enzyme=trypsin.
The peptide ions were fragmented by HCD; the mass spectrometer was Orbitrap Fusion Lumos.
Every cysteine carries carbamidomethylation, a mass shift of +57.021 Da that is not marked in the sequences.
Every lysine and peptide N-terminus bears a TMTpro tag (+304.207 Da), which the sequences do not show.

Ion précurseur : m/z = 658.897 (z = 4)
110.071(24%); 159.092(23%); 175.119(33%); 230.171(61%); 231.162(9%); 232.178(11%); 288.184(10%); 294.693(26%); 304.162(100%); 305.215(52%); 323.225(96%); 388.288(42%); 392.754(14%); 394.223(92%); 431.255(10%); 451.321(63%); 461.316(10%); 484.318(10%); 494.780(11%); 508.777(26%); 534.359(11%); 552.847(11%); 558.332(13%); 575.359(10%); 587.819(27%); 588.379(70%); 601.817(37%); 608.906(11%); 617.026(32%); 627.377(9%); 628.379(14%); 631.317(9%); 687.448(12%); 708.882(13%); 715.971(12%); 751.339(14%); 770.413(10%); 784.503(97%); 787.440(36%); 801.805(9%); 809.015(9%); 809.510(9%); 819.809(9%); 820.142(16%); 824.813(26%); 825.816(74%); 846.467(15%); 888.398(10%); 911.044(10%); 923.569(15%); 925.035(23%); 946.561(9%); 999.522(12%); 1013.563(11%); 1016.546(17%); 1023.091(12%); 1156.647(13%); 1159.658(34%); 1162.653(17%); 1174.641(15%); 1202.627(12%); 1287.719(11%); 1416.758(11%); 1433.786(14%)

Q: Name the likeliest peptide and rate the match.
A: RNPDTQWITKPVHK
Est. probability: 99%
Could also be: -

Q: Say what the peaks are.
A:
  110.071 imm(H)
  159.092 imm(W)
  231.162 b1 2+
  288.184 b2 2+
  294.693 y2 2+
  305.215 cleaved tag
  392.754 y4 2+
  394.223 b4 2+
  451.321 y1
  461.316 b1
  508.777 b6 2+
  534.359 TK internal
  558.332 b2-NH3
  575.359 b2
  588.379 y2
  601.817 b7 2+
  608.906 y5 2+
  617.026 b10 3+
  687.448 y3
  708.882 b9 2+
  715.971 y7 2+
  770.413 b4-NH3
  784.503 y4
  787.440 b4
  809.015 y8 2+
  809.510 y8 2+ isotope
  923.569 y10 2+
  925.035 b10 2+
  999.522 b6-NH3
  1016.546 b6
  1023.091 b12 2+
  1202.627 b7
  1416.758 b9

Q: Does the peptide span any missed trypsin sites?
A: The peptide has 1, after R1.

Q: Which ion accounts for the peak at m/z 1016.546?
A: Assignment for m/z 1016.546: b6, i.e. the first 6 residues (RNPDTQ), charge 1+.